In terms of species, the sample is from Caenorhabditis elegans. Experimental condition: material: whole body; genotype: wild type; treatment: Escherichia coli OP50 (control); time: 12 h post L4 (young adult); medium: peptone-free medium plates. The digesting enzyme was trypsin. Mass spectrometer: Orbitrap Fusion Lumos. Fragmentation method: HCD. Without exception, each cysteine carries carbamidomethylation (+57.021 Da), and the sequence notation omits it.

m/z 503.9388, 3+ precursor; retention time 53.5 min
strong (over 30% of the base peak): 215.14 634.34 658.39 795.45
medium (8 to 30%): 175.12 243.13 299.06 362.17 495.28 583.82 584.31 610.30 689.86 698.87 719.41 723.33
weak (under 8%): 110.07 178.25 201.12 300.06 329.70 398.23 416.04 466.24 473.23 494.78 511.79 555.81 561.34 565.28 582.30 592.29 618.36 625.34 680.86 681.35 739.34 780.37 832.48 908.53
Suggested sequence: LETGSNIHPTATIR
ID confidence: 99%
Chemical formula: C64H108N20O22; Mass error: -0.1 ppm; Bond coverage: 9 of 13; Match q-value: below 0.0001; Protein: Mannose-1-phosphate guanylyltransferase catalytic subunit beta (tag-335, A3QMC8); Protein positions: 243-256; Protein's organism: Caenorhabditis elegans; Neutral mass: 1508.795 Da; Stretches of unproven order: G4-S5, T10-I13
Fragment matches:
110.07 → imm(H)
175.12 → y1
215.14 → a2
243.13 → b2
329.70 → y6^2
398.23 → y7^2
466.24 → y13^3
511.79 → y9^2
561.34 → y5
583.82 → y11^2
625.34 → y12-H2O^2
634.34 → y12^2
658.39 → y6
689.86 → y13-H2O^2
698.87 → y13^2
795.45 → y7
908.53 → y8